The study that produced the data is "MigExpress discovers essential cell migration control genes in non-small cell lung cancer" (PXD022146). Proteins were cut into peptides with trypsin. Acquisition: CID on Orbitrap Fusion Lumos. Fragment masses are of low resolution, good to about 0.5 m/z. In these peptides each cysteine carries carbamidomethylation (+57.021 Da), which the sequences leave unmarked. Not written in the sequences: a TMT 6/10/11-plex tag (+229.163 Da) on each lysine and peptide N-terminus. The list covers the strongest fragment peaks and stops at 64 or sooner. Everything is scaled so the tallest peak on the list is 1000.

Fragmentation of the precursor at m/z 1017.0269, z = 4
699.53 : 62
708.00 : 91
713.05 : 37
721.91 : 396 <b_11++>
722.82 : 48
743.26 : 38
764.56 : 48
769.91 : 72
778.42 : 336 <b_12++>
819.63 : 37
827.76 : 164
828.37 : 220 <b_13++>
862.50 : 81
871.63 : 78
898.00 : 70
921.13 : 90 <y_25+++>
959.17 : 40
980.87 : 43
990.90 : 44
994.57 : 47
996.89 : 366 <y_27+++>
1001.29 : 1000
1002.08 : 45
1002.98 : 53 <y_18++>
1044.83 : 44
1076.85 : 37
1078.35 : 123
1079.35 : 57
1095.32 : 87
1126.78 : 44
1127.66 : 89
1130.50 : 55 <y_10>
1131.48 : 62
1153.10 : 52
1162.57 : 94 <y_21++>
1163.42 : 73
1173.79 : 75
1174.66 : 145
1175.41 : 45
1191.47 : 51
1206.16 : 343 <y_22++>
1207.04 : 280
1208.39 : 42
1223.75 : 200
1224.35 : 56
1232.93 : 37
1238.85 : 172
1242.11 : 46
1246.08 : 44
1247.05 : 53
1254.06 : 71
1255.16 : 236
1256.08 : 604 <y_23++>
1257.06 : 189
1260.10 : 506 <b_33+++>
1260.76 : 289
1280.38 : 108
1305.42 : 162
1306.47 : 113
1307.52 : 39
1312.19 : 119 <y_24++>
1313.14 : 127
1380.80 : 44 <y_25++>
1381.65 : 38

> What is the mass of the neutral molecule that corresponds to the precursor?
4064.078 Da, which is the difference m/z − 1.00728 multiplied by 4.

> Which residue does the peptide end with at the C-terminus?
R = arginine.

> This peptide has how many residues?
Residues: 35.

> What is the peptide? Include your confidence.
LTTPTYGDLNHLVSATM(+15.99)SGVTTCLRFPGQLNADLR
Conf.: 99%

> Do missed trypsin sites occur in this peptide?
1 missed: after R25.